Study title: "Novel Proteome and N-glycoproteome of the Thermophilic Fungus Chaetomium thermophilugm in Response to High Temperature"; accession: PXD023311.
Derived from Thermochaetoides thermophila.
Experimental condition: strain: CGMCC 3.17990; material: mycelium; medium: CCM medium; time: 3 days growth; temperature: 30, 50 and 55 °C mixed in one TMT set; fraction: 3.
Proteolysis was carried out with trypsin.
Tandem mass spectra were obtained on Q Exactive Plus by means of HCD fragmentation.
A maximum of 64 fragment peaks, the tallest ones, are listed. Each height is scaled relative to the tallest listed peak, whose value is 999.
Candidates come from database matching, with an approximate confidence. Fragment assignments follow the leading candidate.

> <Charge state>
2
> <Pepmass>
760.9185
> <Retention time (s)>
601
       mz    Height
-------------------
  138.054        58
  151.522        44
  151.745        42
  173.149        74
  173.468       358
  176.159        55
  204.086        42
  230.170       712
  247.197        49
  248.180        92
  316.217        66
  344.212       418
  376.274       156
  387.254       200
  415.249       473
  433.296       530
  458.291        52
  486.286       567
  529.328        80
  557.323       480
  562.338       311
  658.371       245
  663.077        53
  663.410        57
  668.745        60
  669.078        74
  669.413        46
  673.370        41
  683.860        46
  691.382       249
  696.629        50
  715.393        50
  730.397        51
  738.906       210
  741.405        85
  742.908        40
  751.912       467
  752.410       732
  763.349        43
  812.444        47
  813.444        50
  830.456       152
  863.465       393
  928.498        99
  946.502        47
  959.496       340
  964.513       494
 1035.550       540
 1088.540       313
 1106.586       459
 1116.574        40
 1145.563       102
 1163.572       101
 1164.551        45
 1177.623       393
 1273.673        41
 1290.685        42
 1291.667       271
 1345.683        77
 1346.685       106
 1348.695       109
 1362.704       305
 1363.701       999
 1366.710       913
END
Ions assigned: 376.274 (y1 +K(+229.16)); 433.296 (y2 +G); 562.338 (y3 +E); 691.382 (y4 +E); 863.465 (y6 +TA); 964.513 (y7 +T); 1035.550 (y8 +A); 1106.586 (y9 +A); 1177.623 (y10 +A); 344.212 (b1 +(+229.16)-N); 415.249 (b2 +A); 486.286 (b3 +A); 557.323 (b4 +A); 658.371 (b5 +T); 830.456 (b7 +TA); 959.496 (b8 +E); 1088.540 (b9 +E); 1145.563 (b10 +G); 673.370 (y4-H2O); 946.502 (y7-H2O); 741.405 (b6-H2O); 812.444 (b7-H2O); 316.217 (a1); 387.254 (a2); 458.291 (a3); 529.328 (a4); 751.912 (p-H2O 2+); 752.410 (p-NH3 2+); 230.170 (cleaved tag)
Leading candidate: (+229.16)-NAAATTAEEGK(+229.16)
ID confidence: firm, 99%
Next best: none
Mods: a TMT 6/10/11-plex tag on the N-terminus and a TMT 6/10/11-plex tag on K11 | Molecular formula: C58[13C]8H111N15[15N]2O23 | Bond coverage: 9 of 10 | Source protein: Uncharacterized protein (CTHT_0056830, G0SCD5) | Residues: 194-204 | Taxon: Chaetomium thermophilum | Neutral mass: 1519.822 Da | Residues whose order the peaks leave open: T6-A7